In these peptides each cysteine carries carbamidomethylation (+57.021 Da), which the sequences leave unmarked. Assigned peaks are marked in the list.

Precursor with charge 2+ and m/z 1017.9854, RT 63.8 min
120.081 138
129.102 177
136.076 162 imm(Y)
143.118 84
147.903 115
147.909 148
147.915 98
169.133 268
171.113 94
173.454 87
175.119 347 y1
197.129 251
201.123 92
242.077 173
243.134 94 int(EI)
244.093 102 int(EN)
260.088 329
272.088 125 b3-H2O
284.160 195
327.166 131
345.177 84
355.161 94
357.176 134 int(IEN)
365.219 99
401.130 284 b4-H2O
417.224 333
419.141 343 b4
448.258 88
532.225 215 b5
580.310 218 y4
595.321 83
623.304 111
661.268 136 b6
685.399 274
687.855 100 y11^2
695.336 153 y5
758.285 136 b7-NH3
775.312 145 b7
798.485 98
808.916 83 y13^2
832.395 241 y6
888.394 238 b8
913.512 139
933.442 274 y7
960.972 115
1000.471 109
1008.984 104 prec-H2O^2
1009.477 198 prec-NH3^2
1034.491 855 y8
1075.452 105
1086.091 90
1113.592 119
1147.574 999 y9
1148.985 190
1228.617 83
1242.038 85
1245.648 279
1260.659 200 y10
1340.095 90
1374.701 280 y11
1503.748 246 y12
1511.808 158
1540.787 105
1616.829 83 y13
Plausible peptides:
1. DSSEIENIITTHDELYR 99%
Modifications: none | Calculated mass: 2033.9542 Da | Explained intensity: 55% | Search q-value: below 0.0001 | Protein: Fic family protein (SMUL_2825, A0AA86DZ72) | Taxon: Sulfurospirillum multivorans | Measured neutral mass: 2033.956 Da | Order not fixed by the main ion series: D1-E4, E14-Y16

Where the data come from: Species in the dataset: Sulfurospirillum multivorans and Sulfurospirillum cavolei NBRC 109482. Recorded for this sample: material: cells; extract: crude extract, short SDS gel cleanup. enzyme=trypsin. Mass spectrometer Orbitrap Fusion, fragmentation HCD.